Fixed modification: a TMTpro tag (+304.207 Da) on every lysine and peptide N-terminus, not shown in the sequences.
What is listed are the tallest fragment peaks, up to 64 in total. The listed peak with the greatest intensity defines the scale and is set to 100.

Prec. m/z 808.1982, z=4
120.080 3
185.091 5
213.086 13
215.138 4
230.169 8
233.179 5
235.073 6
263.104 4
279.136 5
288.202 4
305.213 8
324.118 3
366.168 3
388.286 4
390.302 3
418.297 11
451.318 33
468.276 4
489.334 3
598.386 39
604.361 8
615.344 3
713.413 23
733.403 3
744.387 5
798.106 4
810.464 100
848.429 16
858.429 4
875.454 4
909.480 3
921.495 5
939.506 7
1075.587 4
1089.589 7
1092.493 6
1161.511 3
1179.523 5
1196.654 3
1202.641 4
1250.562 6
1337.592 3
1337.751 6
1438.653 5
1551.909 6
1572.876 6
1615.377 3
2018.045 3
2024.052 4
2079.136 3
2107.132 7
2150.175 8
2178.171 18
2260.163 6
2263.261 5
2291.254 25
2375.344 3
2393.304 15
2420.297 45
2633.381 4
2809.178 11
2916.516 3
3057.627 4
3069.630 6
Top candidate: IADEN[Deamidated]GKPRPAFSNALEPDFK
ID confidence: near certain, 99%
PTMs: deamidation on N5
Theoretical neutral mass: 3228.7601 Da
Precursor mass error: +1.1 ppm
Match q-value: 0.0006
From protein: Dystroglycan 1 (Dag1, Q62165)
Location: 679-699
Order taken from the database: G6-K7, P8-N14
Marked peaks: 120.080 = immonium F, 185.091 = int. PD-CO, 213.086 = int. PD, 305.213 = tag ion, 390.302 = a1+, 418.297 = b1+, 451.318 = y1+, 489.334 = b2+, 598.386 = y2+, 604.361 = b3+, 713.413 = y3+, 733.403 = b4+, 810.464 = y4+, 848.429 = b5+, 921.495 = y5-H2O+, 939.506 = y5+, 1089.589 = b15++, 1337.751 = b7+, 1615.377 = prec++, 2079.136 = a14+, 2107.132 = b14+, 2150.175 = a15+, 2178.171 = b15+, 2263.261 = a16+, 2291.254 = b16+, 2420.297 = b17+

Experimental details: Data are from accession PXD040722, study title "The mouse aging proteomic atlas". Organism: Mus musculus. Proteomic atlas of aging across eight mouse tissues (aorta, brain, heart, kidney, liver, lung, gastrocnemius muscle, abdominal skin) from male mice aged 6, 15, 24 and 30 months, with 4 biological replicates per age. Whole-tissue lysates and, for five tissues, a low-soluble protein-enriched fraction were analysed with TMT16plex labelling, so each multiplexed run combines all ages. Experimental condition: strain: C57BL/6J; genotype: wild type; mixed in run: ages 6, 15, 24 and 30 months. Peptides were generated by digestion with trypsin. These spectra were measured on Orbitrap Fusion Lumos.